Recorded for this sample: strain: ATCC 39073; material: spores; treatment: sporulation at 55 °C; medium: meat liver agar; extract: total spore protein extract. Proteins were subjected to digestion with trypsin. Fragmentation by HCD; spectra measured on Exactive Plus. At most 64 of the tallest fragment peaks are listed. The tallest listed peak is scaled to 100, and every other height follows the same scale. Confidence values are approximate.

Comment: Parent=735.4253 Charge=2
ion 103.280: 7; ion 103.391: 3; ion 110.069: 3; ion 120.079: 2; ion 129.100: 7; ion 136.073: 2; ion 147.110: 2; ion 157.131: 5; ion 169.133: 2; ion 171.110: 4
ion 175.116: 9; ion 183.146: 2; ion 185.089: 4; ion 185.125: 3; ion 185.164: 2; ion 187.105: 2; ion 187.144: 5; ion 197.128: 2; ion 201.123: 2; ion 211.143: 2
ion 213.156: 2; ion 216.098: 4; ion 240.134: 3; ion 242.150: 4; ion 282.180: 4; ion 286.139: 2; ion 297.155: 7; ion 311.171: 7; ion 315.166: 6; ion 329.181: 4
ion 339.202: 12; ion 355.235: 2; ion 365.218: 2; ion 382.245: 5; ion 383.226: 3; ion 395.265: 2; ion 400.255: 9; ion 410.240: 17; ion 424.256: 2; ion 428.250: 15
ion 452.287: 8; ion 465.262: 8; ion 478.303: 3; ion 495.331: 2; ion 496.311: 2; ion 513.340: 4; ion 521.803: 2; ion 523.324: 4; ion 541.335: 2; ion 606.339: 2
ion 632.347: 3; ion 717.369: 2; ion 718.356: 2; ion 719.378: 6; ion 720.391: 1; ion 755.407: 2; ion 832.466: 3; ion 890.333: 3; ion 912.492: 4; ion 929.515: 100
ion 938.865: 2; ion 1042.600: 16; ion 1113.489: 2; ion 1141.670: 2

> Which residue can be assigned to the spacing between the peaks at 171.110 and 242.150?
The peaks are 71.040 apart, matching alanine (A) with residue mass 71.037.

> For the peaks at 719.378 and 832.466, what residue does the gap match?
For a gap of 113.088, the match is leucine or isoleucine (L/I), with residue mass 113.084.

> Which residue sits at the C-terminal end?
That is arginine (R).

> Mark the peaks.
y1 +R 175.116, y6 632.347, y7 +S 719.378, y8 +I 832.466, y9 +P 929.515, y9++ 465.262, y10 +I 1042.600, y10++ 521.803, y11 +V 1141.670, b2 +LG 171.110, b3 +A 242.150, b4 +S 329.181, b5 +V 428.250, b6 +I 541.335, y9-NH3 912.492, y12-NH3++ 606.339, b4-H2O 311.171, b5-H2O 410.240, b6-H2O 523.324, a5 400.255, a6 513.340, internal-IS 201.123, internal-IP 211.143, internal-NT 216.098, internal-GASV 315.166

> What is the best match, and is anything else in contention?
1) LGASVIPISGGNTKR [confident]

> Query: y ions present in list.
y1, y6, y7, y8, y9, y10 and y11.

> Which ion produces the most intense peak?
The ion y9 gives the peak at m/z 929.515; it corresponds to the last 9 residues (PISGGNTKR), charge 1+.

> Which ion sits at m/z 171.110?
For m/z 171.110, the assignment is b2: the first 2 residues (LG), charge 1+.

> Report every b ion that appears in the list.
b2, b3, b4, b5 and b6.